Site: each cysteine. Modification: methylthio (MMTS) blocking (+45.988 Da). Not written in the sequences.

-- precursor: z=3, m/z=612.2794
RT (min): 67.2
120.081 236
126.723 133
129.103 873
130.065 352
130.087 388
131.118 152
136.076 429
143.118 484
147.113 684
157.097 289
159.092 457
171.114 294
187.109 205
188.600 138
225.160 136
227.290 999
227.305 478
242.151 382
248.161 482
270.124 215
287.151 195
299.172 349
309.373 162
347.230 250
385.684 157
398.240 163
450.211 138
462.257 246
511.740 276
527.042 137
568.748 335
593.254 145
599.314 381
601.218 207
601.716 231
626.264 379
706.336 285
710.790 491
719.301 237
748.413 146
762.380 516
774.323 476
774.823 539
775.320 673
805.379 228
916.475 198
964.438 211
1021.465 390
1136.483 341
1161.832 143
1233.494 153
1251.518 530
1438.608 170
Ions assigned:
y1 147.113
y2 248.161
y3 347.230
y4 462.257
y5 599.314
y6 762.380
y8 964.438
y9 1021.465
y10 1136.483
y10++ 568.748
y11 1251.518
y11++ 626.264
y12++ 719.301
b2 157.097
b4 398.240
y1-NH3 130.087
y11-H2O 1233.494
y12-NH3++ 710.790
y13-H2O++ 774.323
y13-NH3++ 774.823
a2 129.103
int. GI-CO 143.118
int. GI 171.114
int. IQ 242.151
int. GIQ 299.172
imm(Y) 136.076
imm(W) 159.092
y13-NH3++ 13C 775.320
Leading candidate: VGIQWDDGSDYHDVTK
Assignment confidence: 99%
PTMs: none | Molecular formula: C80H115N21O29 | Monoisotopic mass: 1833.8170 Da | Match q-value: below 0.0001 | Neutral mass: 1833.816 Da

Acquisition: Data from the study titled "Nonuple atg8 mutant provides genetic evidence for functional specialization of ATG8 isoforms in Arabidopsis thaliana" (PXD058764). Species sampled: Arabidopsis thaliana. Recorded for this sample: strain: Col-0; material: seedlings, 7-day-old; extract: streptavidin pull-down of biotinylated proteins, on-bead trypsin digest. For digestion, trypsin was used. Acquisition: HCD on Orbitrap Exploris 480.